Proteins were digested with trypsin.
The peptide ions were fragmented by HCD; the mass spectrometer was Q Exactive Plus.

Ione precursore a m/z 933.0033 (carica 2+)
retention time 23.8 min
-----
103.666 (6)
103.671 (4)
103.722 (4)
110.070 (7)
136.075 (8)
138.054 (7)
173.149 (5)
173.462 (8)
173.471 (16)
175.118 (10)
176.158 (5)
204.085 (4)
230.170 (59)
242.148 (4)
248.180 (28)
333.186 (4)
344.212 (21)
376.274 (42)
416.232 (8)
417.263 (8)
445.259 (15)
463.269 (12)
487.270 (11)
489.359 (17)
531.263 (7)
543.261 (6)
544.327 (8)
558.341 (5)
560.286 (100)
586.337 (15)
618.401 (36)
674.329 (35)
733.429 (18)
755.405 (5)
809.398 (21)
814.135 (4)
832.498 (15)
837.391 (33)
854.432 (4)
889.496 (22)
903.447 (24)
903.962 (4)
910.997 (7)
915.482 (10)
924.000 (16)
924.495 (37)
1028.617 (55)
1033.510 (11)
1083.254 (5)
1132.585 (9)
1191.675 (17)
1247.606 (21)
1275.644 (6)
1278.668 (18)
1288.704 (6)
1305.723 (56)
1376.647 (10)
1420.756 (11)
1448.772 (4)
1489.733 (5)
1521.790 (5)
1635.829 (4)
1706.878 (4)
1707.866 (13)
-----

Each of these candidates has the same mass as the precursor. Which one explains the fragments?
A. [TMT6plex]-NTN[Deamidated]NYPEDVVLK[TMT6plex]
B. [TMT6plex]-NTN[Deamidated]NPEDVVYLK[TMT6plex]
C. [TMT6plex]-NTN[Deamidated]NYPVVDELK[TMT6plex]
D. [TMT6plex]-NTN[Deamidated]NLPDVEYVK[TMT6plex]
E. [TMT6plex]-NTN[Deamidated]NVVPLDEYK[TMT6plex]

C, peptide [TMT6plex]-NTN[Deamidated]NYPVVDELK[TMT6plex]. Compare the matched b and y ions: 14 for A, 12 for B, 20 for C, 10 for D and 10 for E.

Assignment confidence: 99%
Assignments: 136.075 -> Y immonium, 230.170 -> tag ion, 344.212 -> b1, 376.274 -> y1, 417.263 -> a2, 445.259 -> b2, 489.359 -> y2, 543.261 -> b3-NH3, 560.286 -> b3, 618.401 -> y3, 674.329 -> b4, 733.429 -> y4, 809.398 -> a5, 832.498 -> y5, 837.391 -> b5, 924.000 -> precursor-H2O++, 924.495 -> precursor-NH3++, 1028.617 -> y7, 1033.510 -> b7, 1132.585 -> b8, 1191.675 -> y8, 1247.606 -> b9, 1288.704 -> y9-NH3, 1305.723 -> y9, 1376.647 -> b10, 1420.756 -> y10, 1489.733 -> b11, 1521.790 -> y11